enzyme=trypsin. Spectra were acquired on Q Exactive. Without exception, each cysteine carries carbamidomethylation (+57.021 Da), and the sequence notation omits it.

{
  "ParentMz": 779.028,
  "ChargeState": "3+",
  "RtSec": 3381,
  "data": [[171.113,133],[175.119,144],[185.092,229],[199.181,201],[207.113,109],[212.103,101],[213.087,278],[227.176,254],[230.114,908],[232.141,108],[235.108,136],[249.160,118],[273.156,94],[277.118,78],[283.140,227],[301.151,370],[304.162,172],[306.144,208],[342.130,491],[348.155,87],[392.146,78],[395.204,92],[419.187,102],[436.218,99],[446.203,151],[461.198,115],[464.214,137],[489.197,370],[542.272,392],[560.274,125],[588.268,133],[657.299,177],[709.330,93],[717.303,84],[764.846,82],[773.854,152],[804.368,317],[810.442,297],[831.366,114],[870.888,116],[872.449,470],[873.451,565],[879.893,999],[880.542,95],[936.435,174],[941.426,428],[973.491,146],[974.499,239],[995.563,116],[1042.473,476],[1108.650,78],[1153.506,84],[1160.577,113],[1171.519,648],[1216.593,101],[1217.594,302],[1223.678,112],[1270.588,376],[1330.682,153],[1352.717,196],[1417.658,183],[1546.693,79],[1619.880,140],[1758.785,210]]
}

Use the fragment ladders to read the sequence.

Precursor m/z 779.028, charge 3+, neutral mass 2334.062 Da.

y series, read from the C-terminus, beginning at water plus a proton (19.018):
y1 175.119: +156.101 = R
y2 232.141: +57.022 = G
y3 395.204: +163.063 = Y
y4 542.272: +147.068 = F
y5 657.299: +115.027 = D
y6 804.368: +147.069 = F
y7 941.426: +137.058 = H
y8 1042.473: +101.047 = T
y9 1171.519: +129.046 = E
y10 1270.588: +99.069 = V
y11 1417.658: +147.070 = F
y12 1546.693: +129.035 = E
y14 1758.785: +212.092 = maybe D + P; order not shown
The last y ion falls 576.28 short of MH+, which corresponds to an unassigned stretch

For the b series, read from the N-terminus and start from a proton (1.007):
b 230.114: +229.107 = maybe Q + T; order not shown
b 301.151: +71.037 = A
b 464.214: +163.063 = Y

Joining the ladders at b 464.214 and y 1758.785: 113.08 = L/I

From these steps alone: [229.107 Da]AYL[212.092 Da]EFVETHFDFYGR. L stands for leucine or isoleucine, which have the same mass.

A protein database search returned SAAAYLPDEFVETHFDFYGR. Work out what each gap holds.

The gap of 229.107 is SAA, calculated 229.106.
The gap of 212.092 is PD, calculated 212.080.
The peptide's calculated mass is 2334.059 Da.

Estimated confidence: confident
Peaks accounted for: 879.893: y14²⁺, 230.114: b3, 1171.519: y9, 342.130: int. PDE, 1042.473: y8, 941.426: y7, 542.272: y4, 1270.588: y10, 489.197: int. PDEF, 301.151: b4, 804.368: y6, 213.087: int. PD, 185.092: int. PD-CO, 283.140: b4-H2O, 1758.785: y14, 306.144: int. AAY, 1417.658: y11, 657.299: y5, 936.435: y15²⁺, 773.854: y12²⁺, 446.203: b5-H2O, 175.119: y1, 464.214: b5, 235.108: int. AY, 588.268: int. PDEFV, 870.888: y14-H2O²⁺, 831.366: y13²⁺, 207.113: int. AY-CO, 232.141: y2, 212.103: b3-H2O, 436.218: a5, 273.156: a4, 709.330: y11²⁺, 395.204: y3, 1153.506: y9-H2O, 764.846: y12-H2O²⁺, 1546.693: y12, 277.118: int. EF, 392.146: int. DEF